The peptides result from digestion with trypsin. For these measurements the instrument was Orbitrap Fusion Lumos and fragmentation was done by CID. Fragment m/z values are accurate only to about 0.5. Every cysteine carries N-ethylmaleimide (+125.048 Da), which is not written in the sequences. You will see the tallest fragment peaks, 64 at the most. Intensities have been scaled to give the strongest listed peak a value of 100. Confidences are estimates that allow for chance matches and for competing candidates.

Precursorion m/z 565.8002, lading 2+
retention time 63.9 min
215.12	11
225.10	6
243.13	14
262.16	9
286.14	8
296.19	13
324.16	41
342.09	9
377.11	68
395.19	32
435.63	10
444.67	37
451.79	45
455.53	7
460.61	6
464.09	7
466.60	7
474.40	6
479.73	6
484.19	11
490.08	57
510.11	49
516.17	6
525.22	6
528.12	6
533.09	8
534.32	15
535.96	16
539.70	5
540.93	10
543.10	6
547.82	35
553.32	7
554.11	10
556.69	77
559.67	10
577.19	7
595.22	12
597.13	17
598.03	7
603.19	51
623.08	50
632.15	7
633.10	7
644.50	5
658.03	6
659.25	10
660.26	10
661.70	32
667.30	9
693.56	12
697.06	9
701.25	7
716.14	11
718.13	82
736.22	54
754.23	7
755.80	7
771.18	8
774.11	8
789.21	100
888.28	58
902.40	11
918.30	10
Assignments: 377.11 -> y3 | 490.08 -> y4 | 603.19 -> y5 | 718.13 -> y6 | 789.21 -> y7 | 395.19 -> y7 2+ | 888.28 -> y8 | 444.67 -> y8 2+ | 243.13 -> b2 | 342.09 -> b3 | 528.12 -> b5 | 754.23 -> b7 | 701.25 -> y6-NH3 | 225.10 -> b2-H2O | 510.11 -> b5-H2O | 215.12 -> a2 | 556.69 -> precursor-H2O 2+
First choice: ELVADLIDDK, high, 99%
PTMs: none | Formula: C49H83N11O19 | Calculated mass: 1129.5867 Da | Order taken from the database: E1-L2, D8-K10